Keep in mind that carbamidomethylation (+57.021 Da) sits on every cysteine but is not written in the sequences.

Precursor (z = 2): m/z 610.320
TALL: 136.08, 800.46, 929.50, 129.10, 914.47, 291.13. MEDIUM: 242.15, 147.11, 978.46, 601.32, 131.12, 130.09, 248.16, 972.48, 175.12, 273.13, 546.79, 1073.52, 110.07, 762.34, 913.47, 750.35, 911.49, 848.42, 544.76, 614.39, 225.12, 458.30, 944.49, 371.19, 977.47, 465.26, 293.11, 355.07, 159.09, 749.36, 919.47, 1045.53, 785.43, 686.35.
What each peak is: y(1) 147.11, y(2) 248.16, y(4) 458.30, y(5) 614.39, y(7) 800.46, y(8) 929.50, y(8)²⁺ 465.26, y(9)²⁺ 546.79, b(2) 291.13, b(6) 762.34, b(8) 972.48, b(9) 1073.52, y(1)-H2O 129.10, y(1)-NH3 130.09, y(8)-H2O 911.49, a(9) 1045.53, p-H2O²⁺ 601.32, internal YE 293.11, imm(Y) 136.08
Sequence: (+27.99)-VYEGERPLTK
Chance of being right: 0.75
Neutral mass: 1218.625 Da

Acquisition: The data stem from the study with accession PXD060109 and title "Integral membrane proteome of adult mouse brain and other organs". Origin (species): Mus musculus. Recorded for this sample: genotype: wild type; material: kidney; extract: integral membrane fraction (carbonate-extracted); time: adult. Proteolysis: trypsin.